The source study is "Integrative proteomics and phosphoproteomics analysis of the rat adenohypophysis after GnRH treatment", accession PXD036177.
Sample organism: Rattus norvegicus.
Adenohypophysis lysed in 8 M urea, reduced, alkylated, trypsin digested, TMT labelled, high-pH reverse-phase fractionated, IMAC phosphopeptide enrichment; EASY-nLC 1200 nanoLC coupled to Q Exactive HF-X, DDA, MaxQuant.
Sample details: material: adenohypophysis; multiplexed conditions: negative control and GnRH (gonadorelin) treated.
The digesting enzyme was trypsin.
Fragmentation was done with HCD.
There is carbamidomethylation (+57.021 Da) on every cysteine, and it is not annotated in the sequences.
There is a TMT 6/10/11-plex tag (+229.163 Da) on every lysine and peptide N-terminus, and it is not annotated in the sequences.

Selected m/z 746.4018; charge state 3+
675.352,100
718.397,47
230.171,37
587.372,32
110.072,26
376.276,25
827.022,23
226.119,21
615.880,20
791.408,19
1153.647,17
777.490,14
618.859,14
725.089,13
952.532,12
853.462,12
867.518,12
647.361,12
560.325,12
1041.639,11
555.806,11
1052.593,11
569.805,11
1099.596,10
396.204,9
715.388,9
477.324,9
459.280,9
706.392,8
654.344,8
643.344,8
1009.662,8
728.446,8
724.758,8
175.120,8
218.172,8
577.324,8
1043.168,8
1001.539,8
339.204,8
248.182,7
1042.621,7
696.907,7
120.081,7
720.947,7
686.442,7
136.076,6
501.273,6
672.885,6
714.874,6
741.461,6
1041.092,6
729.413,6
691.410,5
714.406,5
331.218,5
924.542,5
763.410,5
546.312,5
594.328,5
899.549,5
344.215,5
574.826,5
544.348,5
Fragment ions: y1 (376.276), y2 (477.324), y4 (706.392), y5 (853.462), y6 (952.532), y7 (1099.596), b3 (654.344), b4 (791.408), b4++ (396.204), b6 (1001.539), b6++ (501.273), b7++ (569.805), b8++ (643.344), y10-NH3++ (715.388), a4 (763.410), imm. H (110.072), imm. F (120.081), imm. Y (136.076), cleaved tag (230.171)
Suggested sequence: FYNHPLHFVFNDTK
Match confidence: 99%
Error: +0.0 ppm | Matched intensity: 30% | Backbone bonds with an ion: 9 of 13 | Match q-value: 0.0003 | Residues the ladder does not order: F1-N3, P5-L6, N11-D12